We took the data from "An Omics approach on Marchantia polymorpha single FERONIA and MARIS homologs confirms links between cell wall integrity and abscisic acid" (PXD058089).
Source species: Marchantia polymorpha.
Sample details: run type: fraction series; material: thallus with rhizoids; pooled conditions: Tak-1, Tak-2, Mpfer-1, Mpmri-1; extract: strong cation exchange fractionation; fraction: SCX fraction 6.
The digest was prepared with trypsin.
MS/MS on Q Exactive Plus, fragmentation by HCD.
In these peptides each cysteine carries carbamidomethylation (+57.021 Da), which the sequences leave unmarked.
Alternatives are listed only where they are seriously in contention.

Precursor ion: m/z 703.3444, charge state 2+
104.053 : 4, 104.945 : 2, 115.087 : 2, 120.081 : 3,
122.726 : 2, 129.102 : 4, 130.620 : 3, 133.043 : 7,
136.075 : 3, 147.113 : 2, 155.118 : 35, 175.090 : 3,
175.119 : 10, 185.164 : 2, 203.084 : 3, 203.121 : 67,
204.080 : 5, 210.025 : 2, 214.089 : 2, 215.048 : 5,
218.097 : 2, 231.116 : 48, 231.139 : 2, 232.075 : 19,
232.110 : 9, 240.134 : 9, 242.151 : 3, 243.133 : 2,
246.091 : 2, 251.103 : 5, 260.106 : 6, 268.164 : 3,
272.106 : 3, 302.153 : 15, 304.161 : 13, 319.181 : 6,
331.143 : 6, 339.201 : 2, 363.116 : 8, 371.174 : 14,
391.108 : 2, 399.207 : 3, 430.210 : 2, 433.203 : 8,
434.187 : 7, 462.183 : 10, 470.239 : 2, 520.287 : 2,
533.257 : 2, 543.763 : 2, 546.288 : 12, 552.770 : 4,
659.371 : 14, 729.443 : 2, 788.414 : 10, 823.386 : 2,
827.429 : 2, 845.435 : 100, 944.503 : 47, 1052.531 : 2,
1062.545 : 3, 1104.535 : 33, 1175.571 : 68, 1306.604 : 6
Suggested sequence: VMACVGELLEER, confident, 99%
Modified residues: only the fixed ones; Molecular formula: C58H100N16O20S2; Theoretical neutral mass: 1404.6741 Da; Matched intensity: 79%; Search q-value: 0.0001; Precursor neutral mass: 1404.674 Da; Residues the ladder does not order: none
Peak labels: 104.053 = immonium M, 133.043 = immonium C(cam), 175.090 = int(MA-CO), 175.119 = y1, 203.084 = int(MA), 203.121 = a2, 204.080 = int(AC-CO), 231.116 = b2, 232.075 = int(AC), 232.110 = int(CV-CO), 243.133 = int(EL), 260.106 = int(CV), 302.153 = b3, 304.161 = y2, 331.143 = int(ACV), 363.116 = int(MAC), 433.203 = y3, 434.187 = a4, 462.183 = b4, 543.763 = y9-H2O 2+, 546.288 = y4, 552.770 = y9 2+, 659.371 = y5, 788.414 = y6, 827.429 = y7-H2O, 845.435 = y7, 944.503 = y8, 1104.535 = y9, 1175.571 = y10, 1306.604 = y11